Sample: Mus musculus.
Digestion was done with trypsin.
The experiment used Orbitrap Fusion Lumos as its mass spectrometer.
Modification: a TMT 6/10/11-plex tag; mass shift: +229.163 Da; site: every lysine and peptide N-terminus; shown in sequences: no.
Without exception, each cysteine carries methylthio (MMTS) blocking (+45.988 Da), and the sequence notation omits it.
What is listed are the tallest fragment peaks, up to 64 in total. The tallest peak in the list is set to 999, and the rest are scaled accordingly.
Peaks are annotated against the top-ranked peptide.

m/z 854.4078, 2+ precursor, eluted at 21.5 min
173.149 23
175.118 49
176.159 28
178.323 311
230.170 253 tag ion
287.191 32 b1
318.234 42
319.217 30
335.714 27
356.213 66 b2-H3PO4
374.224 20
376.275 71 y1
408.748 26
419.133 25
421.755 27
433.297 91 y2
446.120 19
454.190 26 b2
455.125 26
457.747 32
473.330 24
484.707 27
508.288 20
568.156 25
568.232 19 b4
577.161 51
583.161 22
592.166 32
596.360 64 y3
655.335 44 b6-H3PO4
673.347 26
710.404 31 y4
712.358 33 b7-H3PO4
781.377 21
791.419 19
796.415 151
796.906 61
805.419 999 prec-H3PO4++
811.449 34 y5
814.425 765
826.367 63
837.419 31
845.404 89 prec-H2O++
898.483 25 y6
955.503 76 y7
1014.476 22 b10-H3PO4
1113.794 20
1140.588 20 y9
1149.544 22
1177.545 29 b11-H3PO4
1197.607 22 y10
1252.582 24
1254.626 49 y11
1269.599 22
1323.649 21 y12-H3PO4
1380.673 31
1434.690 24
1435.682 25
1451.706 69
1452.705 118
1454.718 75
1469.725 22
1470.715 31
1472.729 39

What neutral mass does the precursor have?
Computed: 1706.801 Da. Method: (m/z − 1.00728) × 2.

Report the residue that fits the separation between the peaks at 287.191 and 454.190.
Observed 166.999, residue mass 166.998, matched to serine (S) with phosphorylation.

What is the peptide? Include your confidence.
GS(ph)GGGQGSTNYGK
Estimated probability: 0.99

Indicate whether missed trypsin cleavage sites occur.
Count: 0.